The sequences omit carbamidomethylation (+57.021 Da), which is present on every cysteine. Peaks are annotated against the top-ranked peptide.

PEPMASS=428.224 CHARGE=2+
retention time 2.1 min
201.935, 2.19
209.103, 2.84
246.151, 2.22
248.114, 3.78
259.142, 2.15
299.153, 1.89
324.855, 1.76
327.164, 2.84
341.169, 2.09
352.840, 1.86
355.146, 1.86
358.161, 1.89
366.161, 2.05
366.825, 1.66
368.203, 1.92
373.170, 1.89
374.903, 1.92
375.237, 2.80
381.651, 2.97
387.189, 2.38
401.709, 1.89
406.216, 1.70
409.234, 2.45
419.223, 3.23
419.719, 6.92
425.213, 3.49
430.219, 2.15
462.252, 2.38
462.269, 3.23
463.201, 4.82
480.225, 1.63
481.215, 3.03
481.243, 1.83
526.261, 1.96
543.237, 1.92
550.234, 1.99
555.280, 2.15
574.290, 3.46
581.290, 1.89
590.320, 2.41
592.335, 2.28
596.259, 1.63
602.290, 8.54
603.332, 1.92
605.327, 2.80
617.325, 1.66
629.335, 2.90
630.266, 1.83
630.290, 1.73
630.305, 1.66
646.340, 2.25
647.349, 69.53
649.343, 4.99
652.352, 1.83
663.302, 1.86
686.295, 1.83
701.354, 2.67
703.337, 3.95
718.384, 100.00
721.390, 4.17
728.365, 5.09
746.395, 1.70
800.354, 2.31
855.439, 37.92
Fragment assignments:
375.24  y3
462.27  y4
590.32  y5
647.35  y6
718.38  y7
209.10  b2
481.22  b5
341.17  b7^2
259.14  y2-NH3
629.34  y6-H2O
701.35  y7-NH3
248.11  b3-H2O
463.20  b5-H2O
419.22  precursor-H2O^2
855.44  precursor
Rank 1: HAGQSVTR - 99%
Formula: C34H58N14O12; Theoretical neutral mass: 854.4359 Da; Explained intensity: 66%; Bond coverage: 6 of 7; Protein match: Two-component response regulator (CCNA_02845, A0A0H3CD88); Protein positions: 165-172; Precursor neutral mass: 854.433 Da; Residues the ladder does not order: V6-T7

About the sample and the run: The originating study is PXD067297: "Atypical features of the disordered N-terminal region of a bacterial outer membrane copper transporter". The sample comes from Caulobacter vibrioides NA1000. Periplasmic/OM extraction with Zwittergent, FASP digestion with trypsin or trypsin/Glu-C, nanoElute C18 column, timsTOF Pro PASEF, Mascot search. Sample conditions: strain: NA1000; medium: PYE. Proteins were digested with trypsin. Mass spectrometer: timsTOF Pro.